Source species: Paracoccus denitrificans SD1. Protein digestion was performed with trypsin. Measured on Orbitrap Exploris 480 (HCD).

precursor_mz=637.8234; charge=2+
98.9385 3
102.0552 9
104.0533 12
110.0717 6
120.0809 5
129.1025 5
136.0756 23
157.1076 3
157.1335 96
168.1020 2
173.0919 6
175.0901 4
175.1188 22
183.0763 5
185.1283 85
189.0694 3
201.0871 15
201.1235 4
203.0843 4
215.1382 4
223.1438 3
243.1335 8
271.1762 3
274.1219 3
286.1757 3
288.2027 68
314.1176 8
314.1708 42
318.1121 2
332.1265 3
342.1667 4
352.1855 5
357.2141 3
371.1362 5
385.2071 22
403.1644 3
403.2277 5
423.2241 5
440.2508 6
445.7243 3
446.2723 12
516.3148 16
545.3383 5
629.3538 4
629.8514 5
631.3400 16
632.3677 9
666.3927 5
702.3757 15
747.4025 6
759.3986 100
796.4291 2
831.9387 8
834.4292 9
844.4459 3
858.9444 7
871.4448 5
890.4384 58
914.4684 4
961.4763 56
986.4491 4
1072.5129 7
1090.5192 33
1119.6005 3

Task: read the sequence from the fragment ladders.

Precursor m/z 637.8234 at 2+ works out to 1273.632 Da neutral mass.

y ladder as read from the C-terminus, with water plus a proton (19.018) as the base:
y1 175.1188: +156.1010 = R
y2 288.2027: +113.0839 = L/I
y3 403.2277: +115.0250 = D
y4 516.3148: +113.0871 = L/I
y5 631.3400: +115.0252 = D
y6 702.3757: +71.0357 = A
y7 759.3986: +57.0229 = G
y8 890.4384: +131.0398 = M
y9 961.4763: +71.0379 = A
y10 1090.5192: +129.0429 = E
Between the last y ion and the whole peptide (MH+): 184.12 = a mass that would fit A + L/I

b series from the N-terminal end, starting value H+ (1.007):
b2 185.1283: +184.1210 = a mass that would fit A + L/I
b3 314.1708: +129.0425 = E
b4 385.2071: +71.0363 = A

These singly charged ions give only part of the sequence: [184.1210 Da]EAMGADLDLR. Any L could be I.

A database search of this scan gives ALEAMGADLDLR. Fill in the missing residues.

184.1210 = AL (calculated 184.121)
Total: 1273.634 Da calculated, 1273.632 Da from the precursor.

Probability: 0.99
Peaks accounted for: 102.0552 immonium E | 104.0533 immonium M | 157.1076 y1-H2O+ | 157.1335 a2+ | 173.0919 int(EA-CO) | 175.0901 int(AM-CO) | 175.1188 y1+ | 183.0763 int(EA-H2O) | 185.1283 b2+ | 189.0694 int(MG) | 201.0871 int(EA) | 203.0843 int(AM) | 215.1382 int(LE-CO) | 243.1335 int(LE) | 271.1762 y2-NH3+ | 286.1757 a3+ | 288.2027 y2+ | 314.1176 int(EAM-H2O) | 314.1708 b3+ | 332.1265 int(EAM) | 357.2141 a4+ | 385.2071 b4+ | 403.2277 y3+ | 445.7243 y8++ | 516.3148 y4+ | 631.3400 y5+ | 702.3757 y6+ | 759.3986 y7+ | 890.4384 y8+ | 961.4763 y9+ | 1072.5129 y10-H2O+ | 1090.5192 y10+